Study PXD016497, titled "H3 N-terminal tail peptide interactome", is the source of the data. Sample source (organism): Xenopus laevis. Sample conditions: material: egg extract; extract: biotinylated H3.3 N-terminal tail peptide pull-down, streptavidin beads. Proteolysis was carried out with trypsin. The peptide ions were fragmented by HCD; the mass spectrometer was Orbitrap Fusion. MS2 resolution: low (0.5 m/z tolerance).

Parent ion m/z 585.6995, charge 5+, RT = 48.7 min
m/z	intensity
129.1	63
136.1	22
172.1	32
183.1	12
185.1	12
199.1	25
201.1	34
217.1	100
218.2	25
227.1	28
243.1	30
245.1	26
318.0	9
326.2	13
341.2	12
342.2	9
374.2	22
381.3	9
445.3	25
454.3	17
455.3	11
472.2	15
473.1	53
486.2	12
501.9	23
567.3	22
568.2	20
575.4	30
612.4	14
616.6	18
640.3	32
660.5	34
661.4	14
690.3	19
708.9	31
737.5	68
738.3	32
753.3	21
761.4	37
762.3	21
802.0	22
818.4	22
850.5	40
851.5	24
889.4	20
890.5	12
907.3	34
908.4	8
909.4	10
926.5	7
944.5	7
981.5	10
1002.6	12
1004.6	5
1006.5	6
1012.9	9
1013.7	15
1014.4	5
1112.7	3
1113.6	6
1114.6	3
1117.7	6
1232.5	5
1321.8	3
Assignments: 575.4: y_5+, 690.3: y_6+ +D, 761.4: y_7+ +A, 381.3: y_7++, 889.4: y_8+ +K, 1002.6: y_9+ +L, 501.9: y_9++, 1117.7: y_10+ +D, 660.5: y_12++ +SD, 708.9: y_13++ +P, 737.5: y_14++ +G, 802.0: y_15++ +E, 850.5: y_16++ +P, 567.3: y_16+++, 907.3: y_17++ +L, 1012.9: y_19++ +PD, 818.4: y_23+++, 245.1: b_2+ +MI, 374.2: b_3+ +E, 1112.7: b_10+, 129.1: y_1-H2O+, 227.1: b_2-H2O+, 217.1: a_2+, 445.3: a_4+ or y_8++, 473.1: y_13+++ or b_4+, 762.3: y_7+ isotope, 890.5: y_8+ isotope
Peptide matches:
  MIEVLGEKPDLPEGPSDDLKADASNRK (uncertain)
  MIEVLGEKPDLPEGPSDDIKADASNRK (uncertain)
Leucine and isoleucine cannot be told apart here.
Neutral mass: 2923.461 Da